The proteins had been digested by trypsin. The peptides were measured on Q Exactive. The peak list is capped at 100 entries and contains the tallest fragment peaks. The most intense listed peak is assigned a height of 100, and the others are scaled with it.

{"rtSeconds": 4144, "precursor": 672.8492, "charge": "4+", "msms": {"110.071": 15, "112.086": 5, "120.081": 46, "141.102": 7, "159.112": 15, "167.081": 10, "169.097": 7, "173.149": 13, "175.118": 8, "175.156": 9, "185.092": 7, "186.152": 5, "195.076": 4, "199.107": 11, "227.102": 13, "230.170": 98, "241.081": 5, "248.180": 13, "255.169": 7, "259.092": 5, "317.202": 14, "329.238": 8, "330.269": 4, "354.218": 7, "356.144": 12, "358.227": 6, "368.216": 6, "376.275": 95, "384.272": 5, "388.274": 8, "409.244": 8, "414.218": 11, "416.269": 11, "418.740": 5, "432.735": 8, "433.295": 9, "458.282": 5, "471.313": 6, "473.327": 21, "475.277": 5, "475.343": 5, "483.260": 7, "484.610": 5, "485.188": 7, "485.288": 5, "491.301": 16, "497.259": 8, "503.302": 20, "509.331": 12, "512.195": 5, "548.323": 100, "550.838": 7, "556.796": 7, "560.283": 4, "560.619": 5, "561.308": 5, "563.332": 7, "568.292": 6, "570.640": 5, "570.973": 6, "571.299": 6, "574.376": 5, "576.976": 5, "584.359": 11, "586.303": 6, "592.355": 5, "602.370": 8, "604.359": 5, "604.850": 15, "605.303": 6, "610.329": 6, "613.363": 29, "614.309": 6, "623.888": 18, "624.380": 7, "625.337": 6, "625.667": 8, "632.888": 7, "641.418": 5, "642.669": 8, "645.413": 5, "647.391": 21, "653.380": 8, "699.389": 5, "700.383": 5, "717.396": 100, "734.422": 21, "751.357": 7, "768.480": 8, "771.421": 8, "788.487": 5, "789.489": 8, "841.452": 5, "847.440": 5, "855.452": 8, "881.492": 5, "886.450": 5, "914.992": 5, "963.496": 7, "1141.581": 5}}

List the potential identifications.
{"(+229.16)-SVSVDIRRT(+79.97)PEEEFSVGDK(+229.16)": 0.99}

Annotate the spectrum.
717.396: b5 | 548.323: y3 | 230.170: whole tag | 376.275: y1 | 120.081: immonium F | 613.363: b9-H3PO4²⁺ | 647.391: y4 | 734.422: y5 | 503.302: b3 | 491.301: y2 | 317.202: b1 | 227.102: internal PE | 356.144: internal PEE | 416.269: b2 | 584.359: b4-H2O | 199.107: internal PE-CO | 602.370: b4 | 388.274: a2 | 432.735: y6-NH3²⁺ | 497.259: y7-NH3²⁺ | 855.452: b13-H3PO4²⁺ | 485.188: internal PEEE | 563.332: b8-NH3²⁺ | 259.092: internal EE | 881.492: y6 | 574.376: a4 | 241.081: internal EE-H2O | 485.288: b3-H2O | 560.619: b12³⁺ iso1 | 112.086: immonium R-NH3 | 699.389: b5-H2O | 560.283: b12³⁺

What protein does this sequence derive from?
Ankyrin repeat domain-containing protein 11 (ANKRD11, Q6UB99), residues 1790 to 1808.

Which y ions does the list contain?
y1, y2, y3, y4, y5 and y6.